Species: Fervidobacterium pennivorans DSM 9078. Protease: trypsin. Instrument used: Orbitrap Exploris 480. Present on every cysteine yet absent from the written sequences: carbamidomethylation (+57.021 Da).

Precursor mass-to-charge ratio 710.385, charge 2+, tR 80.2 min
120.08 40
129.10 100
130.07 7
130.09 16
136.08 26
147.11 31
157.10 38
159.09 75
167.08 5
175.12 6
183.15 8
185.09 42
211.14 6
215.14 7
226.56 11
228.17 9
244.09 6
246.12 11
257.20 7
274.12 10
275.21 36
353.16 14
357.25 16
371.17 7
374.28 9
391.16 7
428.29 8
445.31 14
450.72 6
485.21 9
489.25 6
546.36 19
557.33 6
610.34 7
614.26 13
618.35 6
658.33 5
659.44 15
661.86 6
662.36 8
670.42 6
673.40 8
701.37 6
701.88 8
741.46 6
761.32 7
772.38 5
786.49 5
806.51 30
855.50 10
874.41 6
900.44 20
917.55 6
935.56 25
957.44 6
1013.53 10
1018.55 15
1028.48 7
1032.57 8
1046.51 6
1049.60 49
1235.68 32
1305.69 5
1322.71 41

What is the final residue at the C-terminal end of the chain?
Lysine, written K.

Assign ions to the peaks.
imm(F)	120.08
y1-H2O	129.10
y1-NH3	130.09
y1	147.11
a2	157.10
imm(W)	159.09
b2-H2O	167.08
b2	185.09
internal-LT	215.14
internal-VK	228.17
internal-NE	244.09
internal-SW-CO	246.12
y2-H2O	257.20
internal-SW	274.12
y2	275.21
b3-H2O	353.16
y3-NH3	357.25
b3	371.17
y3	374.28
internal-NEF	391.16
y4-NH3	428.29
y4	445.31
b4	485.21
y5	546.36
b5	614.26
y10++	618.35
y6	659.44
y11++	661.86
y11++ M+1	662.36
b6	761.32
y7	806.51
b7	874.41
y8-H2O	917.55
y8	935.56
b8-H2O	957.44
b9-H2O	1028.48
y9-NH3	1032.57
y9	1049.60
y10	1235.68
y11-NH3	1305.69
y11	1322.71

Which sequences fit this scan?
1. PSWNEFLTAVKK [confident, 99%]

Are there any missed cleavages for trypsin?
1: after K11.